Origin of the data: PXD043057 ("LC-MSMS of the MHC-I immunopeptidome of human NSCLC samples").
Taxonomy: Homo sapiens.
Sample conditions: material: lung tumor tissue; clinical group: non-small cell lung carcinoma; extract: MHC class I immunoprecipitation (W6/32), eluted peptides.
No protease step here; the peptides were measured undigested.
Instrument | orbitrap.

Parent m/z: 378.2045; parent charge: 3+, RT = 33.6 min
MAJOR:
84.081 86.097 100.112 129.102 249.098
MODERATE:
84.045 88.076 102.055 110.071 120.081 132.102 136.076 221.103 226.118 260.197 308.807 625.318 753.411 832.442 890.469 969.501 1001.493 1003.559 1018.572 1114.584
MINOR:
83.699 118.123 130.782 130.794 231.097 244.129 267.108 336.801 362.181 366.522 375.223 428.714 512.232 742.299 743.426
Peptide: EHIKSYDKI (0.99)
Mods: none | Precursor mass error: -0.7 ppm | Explained intensity: 46% | Protein: Ras and Rab interactor 3 (RIN3, Q8TB24) | Location: 835-843
Annotation: 132.102: y1 | 260.197: y2 | 375.223: y3 | 625.318: y5 | 753.411: y6 | 1003.559: y8 | 267.108: b2 | 249.098: b2-H2O | 362.181: b3-H2O | 102.055: a1 | 244.129: internal DK | 84.045: Imm-E-H2O | 84.081: Imm-K-NH3 | 86.097: Imm-L/I | 110.071: Imm-H | 136.076: Imm-Y